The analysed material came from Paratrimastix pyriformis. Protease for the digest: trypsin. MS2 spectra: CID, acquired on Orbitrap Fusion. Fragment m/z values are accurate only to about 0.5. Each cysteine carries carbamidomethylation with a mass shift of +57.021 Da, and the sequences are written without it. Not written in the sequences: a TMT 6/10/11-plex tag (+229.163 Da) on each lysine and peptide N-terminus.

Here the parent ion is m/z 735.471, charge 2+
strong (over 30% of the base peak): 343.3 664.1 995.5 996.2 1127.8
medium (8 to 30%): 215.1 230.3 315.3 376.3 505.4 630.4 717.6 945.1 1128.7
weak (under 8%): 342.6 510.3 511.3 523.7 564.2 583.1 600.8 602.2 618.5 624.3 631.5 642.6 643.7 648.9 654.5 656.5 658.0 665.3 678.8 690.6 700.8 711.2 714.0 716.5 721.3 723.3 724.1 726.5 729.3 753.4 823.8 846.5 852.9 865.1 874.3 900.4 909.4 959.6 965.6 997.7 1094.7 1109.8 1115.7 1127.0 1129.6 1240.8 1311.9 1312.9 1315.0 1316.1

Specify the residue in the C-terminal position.
Lysine, symbol K.

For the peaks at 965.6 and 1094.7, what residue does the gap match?
The separation is 129.1, consistent with glutamate (E) at residue mass 129.0.

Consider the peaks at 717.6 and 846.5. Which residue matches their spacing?
The distance between the peaks is 128.9, which fits the residue mass of glutamate (E), 129.0.

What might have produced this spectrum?
#1 IPAIEVLEK - 0.99

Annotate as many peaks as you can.
y8 (1127.8), b1 (343.3), a1 (315.3), y8 M+1 (1128.7), y1 (376.3), y2 (505.4), y4 (717.6), y3 (618.5), y5 (846.5), b8 (1094.7), b5 (753.4), y6 (959.6), b7 (965.6), b3 (511.3), precursor-H2O^2 (726.5), y8-H2O (1109.8)

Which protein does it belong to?
Flagellar associated protein (PAPYR_9293, A0ABQ8U8Q7), residues 211 to 219.